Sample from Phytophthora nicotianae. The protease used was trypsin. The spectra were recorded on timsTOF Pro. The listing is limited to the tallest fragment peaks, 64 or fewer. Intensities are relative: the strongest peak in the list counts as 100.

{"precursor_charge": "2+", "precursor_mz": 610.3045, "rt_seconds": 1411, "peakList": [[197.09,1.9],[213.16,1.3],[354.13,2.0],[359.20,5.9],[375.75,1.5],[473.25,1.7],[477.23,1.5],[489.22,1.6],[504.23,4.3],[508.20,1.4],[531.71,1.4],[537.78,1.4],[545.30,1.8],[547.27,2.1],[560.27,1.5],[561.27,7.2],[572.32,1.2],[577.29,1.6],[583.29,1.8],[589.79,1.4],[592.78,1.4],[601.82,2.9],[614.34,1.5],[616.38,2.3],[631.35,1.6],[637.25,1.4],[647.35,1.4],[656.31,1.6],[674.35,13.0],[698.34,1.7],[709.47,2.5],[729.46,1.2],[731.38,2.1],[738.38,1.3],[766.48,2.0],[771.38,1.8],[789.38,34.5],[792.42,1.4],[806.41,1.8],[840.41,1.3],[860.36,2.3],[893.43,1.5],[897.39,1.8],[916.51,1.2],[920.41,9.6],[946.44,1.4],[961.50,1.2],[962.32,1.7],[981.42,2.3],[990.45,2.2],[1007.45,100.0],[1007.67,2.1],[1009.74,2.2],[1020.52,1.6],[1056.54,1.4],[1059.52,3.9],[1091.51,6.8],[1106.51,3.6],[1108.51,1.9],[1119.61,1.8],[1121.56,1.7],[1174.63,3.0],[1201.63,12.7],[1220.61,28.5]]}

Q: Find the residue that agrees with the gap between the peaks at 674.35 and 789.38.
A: Gap of 115.03 observed, consistent with residue mass 115.03 for aspartate (D).

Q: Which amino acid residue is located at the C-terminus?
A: R, arginine.

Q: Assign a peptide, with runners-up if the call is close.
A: LVSMDLSDPSR
Conf.: 99%

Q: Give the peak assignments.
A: 561.27 [y(5)], 674.35 [y(6)], 789.38 [y(7)], 920.41 [y(8)], 1007.45 [y(9)], 504.23 [y(9)^2], 1106.51 [y(10)], 213.16 [b(2)]

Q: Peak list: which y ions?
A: y5, y6, y7, y8, y9 and y10.

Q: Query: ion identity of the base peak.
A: Peak at m/z 1007.45, assigned y(9): the last 9 residues (SMDLSDPSR), charge 1+.

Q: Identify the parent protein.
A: Protein transport protein SEC31 (L917_10854, W2L1E7), residues 46 to 56 (shared; other genes: 3).

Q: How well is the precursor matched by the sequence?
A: That is an error of +2.5 ppm, since the calculated m/z is 610.3030.